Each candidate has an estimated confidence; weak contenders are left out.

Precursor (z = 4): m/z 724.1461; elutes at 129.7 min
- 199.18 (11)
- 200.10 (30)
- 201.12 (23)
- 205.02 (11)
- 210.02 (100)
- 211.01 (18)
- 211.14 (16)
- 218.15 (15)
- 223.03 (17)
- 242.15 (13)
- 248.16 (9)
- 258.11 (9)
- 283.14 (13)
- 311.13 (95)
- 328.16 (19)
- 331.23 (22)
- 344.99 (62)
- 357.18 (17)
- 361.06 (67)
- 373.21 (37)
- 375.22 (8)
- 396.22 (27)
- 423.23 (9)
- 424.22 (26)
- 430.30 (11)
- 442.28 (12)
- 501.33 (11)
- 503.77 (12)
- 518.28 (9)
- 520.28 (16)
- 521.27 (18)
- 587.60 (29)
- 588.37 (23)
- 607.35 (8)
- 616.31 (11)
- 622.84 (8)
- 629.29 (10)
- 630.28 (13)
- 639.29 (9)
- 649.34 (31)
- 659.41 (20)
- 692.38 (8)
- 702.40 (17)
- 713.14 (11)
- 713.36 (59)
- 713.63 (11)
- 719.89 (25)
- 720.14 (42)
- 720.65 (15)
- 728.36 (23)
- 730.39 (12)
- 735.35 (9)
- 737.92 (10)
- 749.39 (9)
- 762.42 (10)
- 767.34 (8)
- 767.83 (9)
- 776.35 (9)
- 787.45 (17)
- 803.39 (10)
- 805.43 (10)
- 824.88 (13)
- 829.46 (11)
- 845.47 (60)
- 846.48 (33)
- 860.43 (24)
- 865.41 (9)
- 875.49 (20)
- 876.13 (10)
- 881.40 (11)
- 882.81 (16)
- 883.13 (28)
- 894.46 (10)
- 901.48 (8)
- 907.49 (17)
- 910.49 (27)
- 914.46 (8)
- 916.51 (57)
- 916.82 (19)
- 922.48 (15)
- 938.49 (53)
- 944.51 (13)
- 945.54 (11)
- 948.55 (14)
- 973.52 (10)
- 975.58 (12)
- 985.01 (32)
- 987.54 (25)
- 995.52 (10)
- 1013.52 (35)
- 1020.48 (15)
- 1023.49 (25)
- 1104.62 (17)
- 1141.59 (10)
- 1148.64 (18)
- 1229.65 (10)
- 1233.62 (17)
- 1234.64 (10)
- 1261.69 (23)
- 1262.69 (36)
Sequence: RIPIPELEARIDAVNAETIREVC[+57.0215]TK
ID confidence: fairly high, 90%
PTMs: carbamidomethylation on C23; Share of listed intensity explained: 12%; Cleavages seen: 8 of 24; Protein's organism: Homo sapiens; Precursor neutral mass: 2892.555 Da; Order not shown by the fragments: R1-E8, A9-I11, N15-E17, T18-V22, T24-K25
Peak assignments:
  248.16 y2
  503.77 y8++
  649.34 y17+++
  702.40 b12++
  719.89 p-NH3++++
  720.14 p-NH3++++ isotope
  737.92 b13++
  787.45 b14++
  803.39 y14++
  829.46 b22+++
  882.81 b23+++
  944.51 b17++
  948.55 b8
  973.52 y17++

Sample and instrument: The study's record names Homo sapiens and Mus musculus. The enzyme used for digestion was trypsin. MS used: Q Exactive.